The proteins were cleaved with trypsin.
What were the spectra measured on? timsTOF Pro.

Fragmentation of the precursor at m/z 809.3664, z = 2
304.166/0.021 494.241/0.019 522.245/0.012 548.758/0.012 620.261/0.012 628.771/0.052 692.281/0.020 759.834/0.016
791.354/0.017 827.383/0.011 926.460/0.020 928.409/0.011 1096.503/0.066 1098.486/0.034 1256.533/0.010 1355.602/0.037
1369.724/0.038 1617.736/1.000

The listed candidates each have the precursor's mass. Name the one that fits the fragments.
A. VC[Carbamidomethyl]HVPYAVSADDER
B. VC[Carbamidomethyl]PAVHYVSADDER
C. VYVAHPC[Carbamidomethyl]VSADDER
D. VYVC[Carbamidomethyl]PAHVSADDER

VYVC[Carbamidomethyl]PAHVSADDER, option D. Totals of matched b and y ions: 6 for A, 6 for B, 9 for C and 13 for D.

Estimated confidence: firm
Annotation: 304.166 -> y2, 494.241 -> a4, 522.245 -> b4, 548.758 -> y10++, 620.261 -> y11-NH3++, 628.771 -> y11++, 692.281 -> y6, 759.834 -> y13++, 791.354 -> y7, 827.383 -> b7, 926.460 -> b8, 928.409 -> y8, 1096.503 -> y10, 1256.533 -> y11, 1355.602 -> y12, 1617.736 -> p